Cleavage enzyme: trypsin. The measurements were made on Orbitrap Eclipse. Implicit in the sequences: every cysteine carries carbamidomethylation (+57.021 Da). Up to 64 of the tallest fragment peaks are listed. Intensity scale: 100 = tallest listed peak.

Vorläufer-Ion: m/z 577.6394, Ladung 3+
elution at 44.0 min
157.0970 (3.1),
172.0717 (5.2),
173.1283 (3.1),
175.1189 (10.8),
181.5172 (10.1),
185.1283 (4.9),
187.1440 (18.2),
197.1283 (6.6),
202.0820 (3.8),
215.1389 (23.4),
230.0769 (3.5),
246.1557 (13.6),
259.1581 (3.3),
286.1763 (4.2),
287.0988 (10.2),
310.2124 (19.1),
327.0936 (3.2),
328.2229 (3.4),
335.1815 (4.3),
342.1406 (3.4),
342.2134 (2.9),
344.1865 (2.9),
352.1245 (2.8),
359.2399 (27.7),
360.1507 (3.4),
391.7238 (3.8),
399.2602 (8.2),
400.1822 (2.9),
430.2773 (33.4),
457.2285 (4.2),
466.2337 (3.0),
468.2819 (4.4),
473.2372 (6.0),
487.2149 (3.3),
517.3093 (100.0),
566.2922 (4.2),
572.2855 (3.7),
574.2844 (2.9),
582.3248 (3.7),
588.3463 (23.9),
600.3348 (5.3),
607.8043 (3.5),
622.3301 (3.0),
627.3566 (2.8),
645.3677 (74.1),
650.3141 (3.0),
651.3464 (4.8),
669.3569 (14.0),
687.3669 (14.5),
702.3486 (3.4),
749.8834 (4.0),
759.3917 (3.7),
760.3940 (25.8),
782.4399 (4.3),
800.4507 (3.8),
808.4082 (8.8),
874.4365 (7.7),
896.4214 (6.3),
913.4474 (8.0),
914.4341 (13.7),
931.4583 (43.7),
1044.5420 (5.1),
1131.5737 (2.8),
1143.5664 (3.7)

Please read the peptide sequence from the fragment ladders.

A neutral mass of 1729.896 Da follows from the precursor at m/z 577.6394 with charge 3+.

y ions, from the C-terminus, starting at water plus a proton (19.018):
y1 175.1189: +156.1011 = R
y2 246.1557: +71.0368 = A
y3 359.2399: +113.0842 = L/I
y4 430.2773: +71.0374 = A
y5 517.3093: +87.0320 = S
y6 588.3463: +71.0370 = A
y7 645.3677: +57.0214 = G
y8 760.3940: +115.0263 = D
y9 874.4365: +114.0425 = N
y10 931.4583: +57.0218 = G
y11 1044.5420: +113.0837 = L/I
y12 1131.5737: +87.0317 = S
From the last y ion to the intact peptide (MH+): 599.33 = a stretch that the mass alone does not identify

The b series is read from the N-terminus and starts from a proton (1.007):
b2 215.1389: +214.1316 = a gap that fits L/I + T (order open)
b3 328.2229: +113.0840 = L/I
b4 399.2602: +71.0373 = A
b6 600.3348: +201.0746 = a gap that fits N + S (order open)
b7 687.3669: +87.0321 = S
b8 800.4507: +113.0838 = L/I
b? 1143.5664: +343.1157 = a stretch that the mass alone does not identify

So far the sequence reads [214.1316 Da]LA[201.0746 Da]SLGNDGASALAR, with masses in place of the unread parts. L = Leu or Ile.

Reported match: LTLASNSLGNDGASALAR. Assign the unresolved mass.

LT weighs 214.132, for the gap of 214.1316.
SN weighs 201.075, for the gap of 201.0746.
Calculated mass 1729.896 Da; observed 1729.896 Da.

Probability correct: 0.99
Assigned peaks: 172.0717 internal-GN, 175.1189 y1, 185.1283 internal-LA, 187.1440 a2, 197.1283 b2-H2O, 202.0820 internal-SN, 215.1389 b2, 230.0769 internal-ND, 246.1557 y2, 259.1581 y5 2+, 286.1763 internal-TLA, 287.0988 internal-GND, 310.2124 b3-H2O, 328.2229 b3, 342.2134 y3-NH3, 359.2399 y3, 360.1507 internal-ASNS, 399.2602 b4, 400.1822 internal-LGND, 430.2773 y4, 457.2285 y10-H2O 2+, 466.2337 y10 2+, 468.2819 b5-H2O, 517.3093 y5, 566.2922 y12 2+, 582.3248 b6-H2O, 588.3463 y6, 600.3348 b6, 627.3566 y7-H2O, 645.3677 y7, 669.3569 b7-H2O, 687.3669 b7, 702.3486 y15 2+, 749.8834 y16-H2O 2+, 760.3940 y8, 782.4399 b8-H2O, 800.4507 b8, 874.4365 y9, 913.4474 y10-H2O, 914.4341 y10-NH3, 931.4583 y10, 1044.5420 y11, 1131.5737 y12, 1143.5664 b12